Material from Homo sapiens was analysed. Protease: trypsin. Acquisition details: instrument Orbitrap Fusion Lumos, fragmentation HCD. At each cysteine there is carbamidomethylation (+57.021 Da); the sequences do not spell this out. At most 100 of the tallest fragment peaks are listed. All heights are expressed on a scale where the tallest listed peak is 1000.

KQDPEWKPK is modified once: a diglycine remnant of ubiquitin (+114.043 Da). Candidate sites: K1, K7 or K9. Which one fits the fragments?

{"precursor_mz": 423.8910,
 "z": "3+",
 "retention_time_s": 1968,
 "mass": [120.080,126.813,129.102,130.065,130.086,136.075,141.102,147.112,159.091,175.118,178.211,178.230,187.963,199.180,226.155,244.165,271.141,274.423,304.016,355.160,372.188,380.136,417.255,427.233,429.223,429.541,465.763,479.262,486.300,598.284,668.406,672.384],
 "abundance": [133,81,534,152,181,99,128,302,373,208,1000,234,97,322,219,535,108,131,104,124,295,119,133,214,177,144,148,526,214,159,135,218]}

The site is K7, and the peptide is written KQDPEWK[GG]PK. Ion evidence (y1 at 147.112 and y2 at 244.165) fits K7, not K9. K7, not K1, is consistent with b3 at 372.188, y3 at 486.300 and y4 at 672.384.

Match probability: 99%
Marked peaks: 147.112 y1, 244.165 y2, 486.300 y3, 672.384 y4, 372.188 b3, 598.284 b5, 129.102 y1-H2O, 130.086 y1-NH3, 226.155 y2-H2O, 120.080 b2-H2O²⁺, 355.160 b3-NH3, 159.091 Imm-W